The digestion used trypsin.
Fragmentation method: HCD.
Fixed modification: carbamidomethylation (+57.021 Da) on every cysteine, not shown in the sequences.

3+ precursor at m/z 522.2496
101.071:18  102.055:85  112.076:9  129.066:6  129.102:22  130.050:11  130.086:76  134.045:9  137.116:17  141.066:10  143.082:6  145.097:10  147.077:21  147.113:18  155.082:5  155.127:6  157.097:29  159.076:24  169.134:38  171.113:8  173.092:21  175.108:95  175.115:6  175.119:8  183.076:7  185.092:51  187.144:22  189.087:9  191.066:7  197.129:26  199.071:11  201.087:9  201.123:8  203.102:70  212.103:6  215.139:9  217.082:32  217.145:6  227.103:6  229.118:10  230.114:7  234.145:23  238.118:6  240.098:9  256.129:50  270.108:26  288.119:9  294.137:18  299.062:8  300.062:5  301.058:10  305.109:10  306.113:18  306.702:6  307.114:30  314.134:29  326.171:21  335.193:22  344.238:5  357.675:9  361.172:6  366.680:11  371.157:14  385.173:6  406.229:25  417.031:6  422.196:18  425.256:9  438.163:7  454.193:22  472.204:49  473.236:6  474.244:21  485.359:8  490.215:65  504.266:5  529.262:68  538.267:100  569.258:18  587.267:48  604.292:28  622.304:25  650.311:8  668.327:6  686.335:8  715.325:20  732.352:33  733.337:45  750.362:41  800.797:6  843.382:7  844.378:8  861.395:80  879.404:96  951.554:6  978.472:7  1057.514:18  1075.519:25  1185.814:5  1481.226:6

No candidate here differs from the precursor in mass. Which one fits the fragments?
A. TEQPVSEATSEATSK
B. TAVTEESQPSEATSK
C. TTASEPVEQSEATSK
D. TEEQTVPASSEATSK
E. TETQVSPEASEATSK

C, sequence TTASEPVEQSEATSK.

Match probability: 99%
Fragment annotation:
imm. Q: 101.071
imm. E: 102.055
y1-H2O: 129.102
y1-NH3: 130.086
int. AS-H2O: 141.066
int. TA-CO: 145.097
y1: 147.113
int. TA-H2O: 155.082
int. AS: 159.076
int. PV-CO: 169.134
int. TA: 173.092
a2: 175.108
int. EA-H2O: 183.076
b2-H2O: 185.092
int. TS: 189.087
int. PV: 197.129
int. SE-H2O: 199.071
int. EA: 201.087
int. VE-CO: 201.123
b2: 203.102
int. SE: 217.082
int. EP: 227.103
int. VE: 229.118
y2: 234.145
b3-H2O: 256.129
int. ASE-H2O: 270.108
int. ASE: 288.119
int. SEP: 314.134
int. EPV: 326.171
y3: 335.193
b4: 361.172
y7-H2O++: 366.680
int. ASEP: 385.173
y4: 406.229
b5-H2O: 472.204
b5: 490.215
y10-H2O++: 529.262
y10++: 538.267
b6-H2O: 569.258
b6: 587.267
y6-H2O: 604.292
y6: 622.304
b7-H2O: 668.327
b7: 686.335
y14++: 732.352
y7-NH3: 733.337
y7: 750.362
y8-H2O: 861.395
y8: 879.404
y9: 978.472
y10-H2O: 1057.514
y10: 1075.519